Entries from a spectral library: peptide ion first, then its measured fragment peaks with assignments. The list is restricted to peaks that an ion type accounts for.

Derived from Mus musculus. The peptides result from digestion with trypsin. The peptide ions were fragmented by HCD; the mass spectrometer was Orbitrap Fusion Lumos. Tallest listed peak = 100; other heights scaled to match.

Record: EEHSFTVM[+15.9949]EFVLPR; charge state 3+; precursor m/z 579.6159
#1 120.0807 (50.00) "immonium F"
#2 158.0923 (6.03) "y1-NH3+"
#3 175.1189 (27.54) "y1+"
#4 219.1492 (7.20) "internal FV-CO"
#5 225.0982 (11.26) "internal HS"
#6 231.1127 (9.37) "internal FT-H2O"
#7 247.1441 (5.63) "internal FV"
#8 249.0901 (7.92) "internal M[+15.9949]E-CO"
#9 249.1233 (5.33) "internal FT"
#10 255.1452 (53.08) "y2-NH3+"
#11 259.0748 (8.67) "internal M[+15.9949]E-H2O"
#12 267.1089 (5.49) "internal EH"
#13 272.1718 (50.15) "y2+"
#14 277.0853 (11.81) "internal M[+15.9949]E"
#15 277.1184 (8.86) "internal EF"
#16 368.2293 (11.22) "y3-NH3+"
#17 376.1869 (6.77) "internal EFV"
#18 378.1410 (19.62) "b3-H2O+"
#19 385.2560 (49.71) "y3+"
#20 396.1517 (24.72) "b3+"
#21 424.1539 (4.65) "internal M[+15.9949]EF"
#22 465.1729 (20.07) "b4-H2O+"
#23 483.1836 (15.80) "b4+"
#24 484.3243 (100.00) "y4+"
#25 602.2571 (5.00) "a5+"
#26 612.2411 (16.43) "b5-H2O+"
#27 630.2520 (11.61) "b5+"
#28 631.3926 (67.19) "y5+"
#29 713.2889 (47.05) "b6-H2O+"
#30 731.2994 (24.38) "b6+"
#31 742.4244 (13.57) "y6-H2O+"
#32 760.4351 (53.61) "y6+"
#33 812.3571 (23.07) "b7-H2O+"
#34 830.3677 (11.74) "b7+"
#35 843.4717 (25.95) "y7-CH4SO+"
#36 907.4705 (4.32) "y7+"
#37 977.4029 (4.36) "b8+"
Certainty: 99%

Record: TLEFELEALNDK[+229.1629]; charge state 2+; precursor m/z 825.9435
#1 120.0806 (20.90) "immonium F"
#2 187.1438 (36.84) "a2+"
#3 197.1284 (5.92) "b2-H2O+"
#4 201.0869 (6.36) "internal EA"
#5 215.1388 (27.42) "b2+"
#6 230.1698 (45.75) "tag ion"
#7 243.1335 (11.15) "internal LE"
#8 249.1232 (10.90) "internal EF-CO"
#9 259.1077 (4.82) "internal EF-H2O"
#10 277.1181 (14.05) "internal EF"
#11 326.1710 (10.47) "b3-H2O+"
#12 344.1813 (14.09) "b3+"
#13 376.2756 (100.00) "y1+"
#14 406.1594 (5.04) "internal EFE"
#15 491.2499 (4.25) "b4+"
#16 491.3026 (11.42) "y2+"
#17 605.3453 (37.16) "y3+"
#18 718.4291 (24.51) "y4+"
#19 789.4666 (32.35) "y5+"
#20 900.5033 (5.06) "y6-H2O+"
#21 918.5083 (20.75) "y6+"
#22 1031.5935 (19.25) "y7+"
#23 1160.6339 (9.59) "y8+"
#24 1307.7014 (9.58) "y9+"
Certainty: 99%

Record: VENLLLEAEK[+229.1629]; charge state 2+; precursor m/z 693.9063
#1 199.1806 (4.62) "internal LL-CO"
#2 200.1394 (17.15) "internal NL-CO"
#3 201.1235 (12.19) "a2+"
#4 226.0823 (6.67) "internal EN-H2O"
#5 227.1754 (7.62) "internal LL"
#6 228.1343 (10.56) "internal NL"
#7 229.1183 (32.76) "b2+"
#8 230.1701 (25.37) "tag ion"
#9 243.1341 (2.55) "internal LE"
#10 244.0927 (14.61) "internal EN"
#11 315.1661 (1.87) "a3+"
#12 339.1664 (6.52) "internal ENL-H2O"
#13 341.2186 (11.47) "internal NLL"
#14 343.1613 (53.27) "b3+"
#15 357.1771 (17.37) "internal ENL"
#16 376.2759 (45.31) "y1+"
#17 428.2506 (12.88) "a4+"
#18 456.2455 (14.81) "b4+"
#19 470.2610 (4.74) "internal ENLL"
#20 487.3078 (3.62) "y2-H2O+"
#21 505.3185 (33.03) "y2+"
#22 541.3348 (2.08) "a5+"
#23 552.3025 (2.11) "b5-NH3+"
#24 558.3456 (2.17) "y3-H2O+"
#25 569.3298 (4.39) "b5+"
#26 576.3555 (65.72) "y3+"
#27 687.3875 (17.14) "y4-H2O+"
#28 705.3979 (77.93) "y4+"
#29 800.4713 (2.45) "y5-H2O+"
#30 818.4816 (100.00) "y5+"
#31 913.5543 (2.37) "y6-H2O+"
#32 931.5655 (43.68) "y6+"
#33 1044.6495 (4.90) "y7+"
#34 1158.6927 (4.11) "y8+"
Certainty: 99%

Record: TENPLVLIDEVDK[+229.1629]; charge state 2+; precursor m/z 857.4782
#1 183.1488 (17.75) "internal PL-CO"
#2 203.1024 (8.54) "a2+"
#3 211.1438 (31.74) "internal PL"
#4 212.1028 (8.09) "internal NP"
#5 213.0869 (4.52) "b2-H2O+"
#6 213.1594 (5.29) "internal LV"
#7 226.0821 (3.88) "internal EN-H2O"
#8 230.1698 (31.27) "tag ion"
#9 231.0971 (21.45) "b2+"
#10 244.0925 (5.86) "internal EN"
#11 310.2123 (27.49) "internal PLV"
#12 325.1869 (17.68) "internal NPL"
#13 345.1403 (17.83) "b3+"
#14 376.2755 (78.76) "y1+"
#15 423.2965 (12.60) "internal PLVL"
#16 424.1826 (3.65) "b4-H2O+"
#17 424.2554 (8.66) "internal NPLV"
#18 425.1665 (8.31) "b4-NH3+"
#19 442.1935 (13.22) "b4+"
#20 491.3026 (34.45) "y2+"
#21 527.2827 (7.58) "a5+"
#22 538.2508 (7.23) "b5-NH3+"
#23 555.2771 (8.62) "b5+"
#24 590.3708 (25.32) "y3+"
#25 637.3198 (3.96) "b6-NH3+"
#26 654.3450 (7.16) "b6+"
#27 701.4042 (6.08) "y4-H2O+"
#28 719.4133 (44.46) "y4+"
#29 767.4283 (3.73) "b7+"
#30 816.4302 (3.81) "y5-H2O+"
#31 834.4401 (75.68) "y5+"
#32 947.5238 (80.08) "y6+"
#33 1060.6082 (100.00) "y7+"
#34 1159.6760 (40.65) "y8+"
#35 1272.7605 (9.04) "y9+"
#36 1369.8143 (10.29) "y10+"
Certainty: 99%

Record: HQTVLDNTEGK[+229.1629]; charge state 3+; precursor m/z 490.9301
#1 173.1281 (3.03) "internal TV-CO"
#2 183.1126 (3.10) "internal TV-H2O"
#3 201.1230 (8.37) "internal TV"
#4 212.1025 (3.04) "internal QT-H2O"
#5 217.1518 (2.71) "y2++"
#6 229.1179 (6.39) "internal LD"
#7 230.0768 (3.51) "internal DN"
#8 230.1133 (4.09) "internal QT"
#9 230.1698 (28.37) "tag ion"
#10 248.1140 (2.72) "b2-H2O+"
#11 249.0977 (7.42) "b2-NH3+"
#12 266.1246 (24.60) "b2+"
#13 272.6680 (3.13) "y3-H2O++"
#14 311.1708 (3.34) "internal QTV-H2O"
#15 329.1817 (3.15) "internal QTV"
#16 349.1618 (4.03) "b3-H2O+"
#17 367.1723 (9.95) "b3+"
#18 376.2756 (40.89) "y1+"
#19 433.2971 (100.00) "y2+"
#20 438.2461 (3.12) "a4+"
#21 448.2302 (10.61) "b4-H2O+"
#22 466.2410 (16.35) "b4+"
#23 544.3295 (14.09) "y3-H2O+"
#24 551.3287 (2.76) "a5+"
#25 562.3399 (33.37) "y3+"
#26 579.3250 (6.93) "b5+"
#27 663.3874 (5.93) "y4+"
#28 694.3525 (15.22) "b6+"
#29 759.4156 (2.76) "y5-H2O+"
#30 808.3955 (6.22) "b7+"
#31 891.4365 (2.84) "b8-H2O+"
Certainty: 99%